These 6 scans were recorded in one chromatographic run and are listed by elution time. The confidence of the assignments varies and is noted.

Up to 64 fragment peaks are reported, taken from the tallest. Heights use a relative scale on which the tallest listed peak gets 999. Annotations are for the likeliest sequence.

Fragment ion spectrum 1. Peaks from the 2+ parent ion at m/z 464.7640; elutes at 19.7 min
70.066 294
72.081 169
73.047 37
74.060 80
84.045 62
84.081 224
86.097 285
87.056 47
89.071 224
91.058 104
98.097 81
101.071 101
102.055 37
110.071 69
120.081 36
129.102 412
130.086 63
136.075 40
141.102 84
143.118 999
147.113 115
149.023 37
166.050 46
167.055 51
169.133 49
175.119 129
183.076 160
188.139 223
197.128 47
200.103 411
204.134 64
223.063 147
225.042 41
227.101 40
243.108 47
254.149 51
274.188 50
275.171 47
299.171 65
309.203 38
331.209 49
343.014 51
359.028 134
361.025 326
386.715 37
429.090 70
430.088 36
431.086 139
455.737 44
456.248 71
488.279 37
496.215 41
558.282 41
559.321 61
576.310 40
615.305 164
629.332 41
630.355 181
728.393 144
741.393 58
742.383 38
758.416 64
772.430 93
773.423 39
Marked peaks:
147.113  y1 +K
488.279  y5
559.321  y6 +A
630.355  y7 +A
758.416  y8 +Q
299.171  b2 +(cam)-LQ
129.102  y1-H2O
130.086  y1-NH3
741.393  y8-NH3
143.118  a1
456.248  parent-NH3^2
200.103  int AAG
243.108  int AGN
72.081  imm V
84.045  imm Q-NH3
84.081  imm K-NH3
86.097  imm L/I
87.056  imm N
101.071  imm Q
Assignment: (cam)-LQAAGNAVK
Reliability: 75%

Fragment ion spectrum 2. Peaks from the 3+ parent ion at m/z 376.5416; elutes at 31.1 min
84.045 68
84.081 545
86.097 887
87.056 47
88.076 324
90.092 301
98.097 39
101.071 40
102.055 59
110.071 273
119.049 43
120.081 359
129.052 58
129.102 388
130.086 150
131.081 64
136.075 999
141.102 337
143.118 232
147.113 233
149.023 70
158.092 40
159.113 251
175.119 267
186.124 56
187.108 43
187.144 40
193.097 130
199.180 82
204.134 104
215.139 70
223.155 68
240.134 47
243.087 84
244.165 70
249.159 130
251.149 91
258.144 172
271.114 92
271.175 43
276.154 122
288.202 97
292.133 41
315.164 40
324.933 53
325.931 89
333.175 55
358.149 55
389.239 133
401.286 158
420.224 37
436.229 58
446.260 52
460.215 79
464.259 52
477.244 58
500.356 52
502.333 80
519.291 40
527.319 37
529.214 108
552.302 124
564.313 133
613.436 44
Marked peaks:
147.113  y1 +K
276.154  y2 +E
389.239  y3 +L
552.302  y4 +Y
186.124  b1 +(cam)-K
420.224  b3 +FS
477.244  b4 +G
129.102  y1-H2O
130.086  y1-NH3
258.144  y2-H2O
158.092  b2-H2O^2
460.215  b4-NH3
84.045  imm E-H2O
84.081  imm K-NH3
86.097  imm L/I
102.055  imm E
120.081  imm F
136.075  imm Y
Assignment: (cam)-KFSGVYLEK
Reliability: 75%

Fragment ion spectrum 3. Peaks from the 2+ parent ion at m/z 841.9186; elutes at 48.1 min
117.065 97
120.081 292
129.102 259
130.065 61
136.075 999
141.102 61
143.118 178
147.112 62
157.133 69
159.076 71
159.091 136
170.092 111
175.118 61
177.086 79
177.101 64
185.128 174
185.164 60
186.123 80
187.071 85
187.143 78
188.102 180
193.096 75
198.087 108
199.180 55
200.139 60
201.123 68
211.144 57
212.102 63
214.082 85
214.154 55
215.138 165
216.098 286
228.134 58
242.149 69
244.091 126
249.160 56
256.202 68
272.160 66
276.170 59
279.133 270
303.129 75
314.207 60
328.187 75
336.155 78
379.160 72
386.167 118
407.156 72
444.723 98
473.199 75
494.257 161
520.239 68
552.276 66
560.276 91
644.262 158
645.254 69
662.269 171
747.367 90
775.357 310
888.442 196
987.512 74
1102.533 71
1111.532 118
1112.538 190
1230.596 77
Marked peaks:
177.086  y2 +AS
216.098  b2 +(cam)-SA
303.129  b3 +S
662.269  b8
775.357  b9 +I
888.442  b10 +L
987.512  b11 +V
1102.533  b12 +D
1230.596  b14 +AG
159.076  y2-H2O
272.160  y3-H2O
198.087  b2-H2O
386.167  b4-H2O
473.199  b5-H2O
644.262  b8-H2O
117.065  a1
188.102  a2
747.367  a9
157.133  int LA-CO
185.128  int LA
187.071  int DA
228.134  int GGI
244.091  int DAG
328.187  int LVD
407.156  int DAGY
136.075  imm Y
Assignment: (cam)-SASTSGGGILVDAGYLAS
Reliability: 70%

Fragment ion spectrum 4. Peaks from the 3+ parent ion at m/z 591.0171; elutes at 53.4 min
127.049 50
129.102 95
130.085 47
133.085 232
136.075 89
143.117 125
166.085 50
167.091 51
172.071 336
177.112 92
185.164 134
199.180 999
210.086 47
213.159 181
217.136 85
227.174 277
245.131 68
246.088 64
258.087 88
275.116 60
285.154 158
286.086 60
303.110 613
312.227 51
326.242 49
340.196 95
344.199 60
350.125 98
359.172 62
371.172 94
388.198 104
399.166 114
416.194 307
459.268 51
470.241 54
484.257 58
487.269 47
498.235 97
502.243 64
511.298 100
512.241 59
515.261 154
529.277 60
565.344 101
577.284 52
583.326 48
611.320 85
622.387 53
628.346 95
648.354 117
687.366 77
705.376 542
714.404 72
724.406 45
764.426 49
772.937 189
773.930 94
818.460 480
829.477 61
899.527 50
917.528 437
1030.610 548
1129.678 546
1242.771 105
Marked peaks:
511.298  y4
648.354  y5 +H
705.376  y6 +G
818.460  y7 +L
917.528  y8 +V
459.268  y8^2
1030.610  y9 +I
1129.678  y10 +V
565.344  y10^2
1242.771  y11 +I
772.937  y14^2 +GNM
829.477  y15^2 +L
227.174  b2 +LL
529.277  b5 +GNM
129.102  y1-H2O
130.085  y1-NH3
764.426  y14-NH3^2
724.406  b7-NH3
199.180  a2
172.071  int GN
185.164  int IV-CO
213.159  int IV
217.136  int MI-CO
245.131  int MI
246.088  int NM
285.154  int LGN
303.110  int GNM
312.227  int VIV
326.242  int IVI
344.199  int MIV
359.172  int NMI
416.194  int LGNM
Assignment: LLGNMIVIVLGHH(cam)LGK
Reliability: 65%

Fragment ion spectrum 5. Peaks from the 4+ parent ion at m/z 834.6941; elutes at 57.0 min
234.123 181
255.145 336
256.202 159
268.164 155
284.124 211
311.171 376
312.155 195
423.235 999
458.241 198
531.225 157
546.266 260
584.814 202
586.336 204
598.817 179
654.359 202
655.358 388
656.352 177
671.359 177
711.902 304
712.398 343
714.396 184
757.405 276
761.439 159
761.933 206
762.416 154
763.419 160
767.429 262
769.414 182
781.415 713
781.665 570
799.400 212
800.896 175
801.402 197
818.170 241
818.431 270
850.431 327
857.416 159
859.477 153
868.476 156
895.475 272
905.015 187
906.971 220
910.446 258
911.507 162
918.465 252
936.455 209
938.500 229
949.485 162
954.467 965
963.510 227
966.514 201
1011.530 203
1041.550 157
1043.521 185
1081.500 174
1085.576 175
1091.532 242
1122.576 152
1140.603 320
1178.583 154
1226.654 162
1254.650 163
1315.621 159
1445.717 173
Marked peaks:
255.145  y2 +VH
423.235  y4 +PA
857.416  y8
954.467  y9 +P
1091.532  y10 +H
546.266  y10^2
1315.621  y12 +SH
800.896  y15^2 +TLA
850.431  y16^2 +V
906.971  y17^2 +L
963.510  y18^2 +L
1043.521  y19^2 +C(cam)
312.155  b3 +VDP
868.476  b15^2
936.455  y9-H2O
859.477  b15-H2O^2
268.164  int PAV
284.124  int PAD
311.171  int PVN
458.241  int PVNF
586.336  int PVNFK
801.402  y15^2+i
Assignment: VDPVNFKLLSHC(cam)LLVTLASHHPADFTPAVH
Reliability: 90%
Chemical formula: C153H235N41O41S | Monoisotopic mass: 3334.7285 Da | Matched intensity: 40% | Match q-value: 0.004

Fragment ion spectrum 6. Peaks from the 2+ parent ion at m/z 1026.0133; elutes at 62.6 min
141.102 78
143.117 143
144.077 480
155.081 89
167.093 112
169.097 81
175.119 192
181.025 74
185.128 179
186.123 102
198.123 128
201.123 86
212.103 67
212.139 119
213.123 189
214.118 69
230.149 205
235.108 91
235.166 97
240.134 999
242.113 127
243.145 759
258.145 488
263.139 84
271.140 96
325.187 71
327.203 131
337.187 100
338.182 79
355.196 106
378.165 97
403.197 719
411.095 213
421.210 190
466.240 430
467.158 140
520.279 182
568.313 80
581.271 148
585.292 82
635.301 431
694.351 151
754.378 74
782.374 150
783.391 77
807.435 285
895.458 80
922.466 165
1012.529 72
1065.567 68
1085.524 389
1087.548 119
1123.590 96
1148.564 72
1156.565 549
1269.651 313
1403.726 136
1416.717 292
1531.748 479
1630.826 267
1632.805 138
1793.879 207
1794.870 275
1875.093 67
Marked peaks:
175.119  y1 +R
338.182  y2 +Y
466.240  y3 +Q
581.271  y4 +D
694.351  y5 +L
807.435  y6 +I
922.466  y7 +D
1085.524  y8 +Y
1156.565  y9 +A
1269.651  y10 +L
1416.717  y11 +F
1531.748  y12 +D
1630.826  y13 +V
1793.879  y14 +Y
258.145  b2 +(cam)-VT
421.210  b3 +Y
520.279  b4 +V
635.301  b5 +D
782.374  b6 +F
895.458  b7 +L
240.134  b2-H2O
403.197  b3-H2O
230.149  a2
754.378  a6
185.128  int LA
235.108  int AY
263.139  int YV
378.165  int YVD
1794.870  y14+i
Assignment: (cam)-VTYVDFLAYDILDQYR
Reliability: 75%

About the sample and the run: Sample conditions: material: lung. The digestion used trypsin. Tandem mass spectra were obtained by HCD.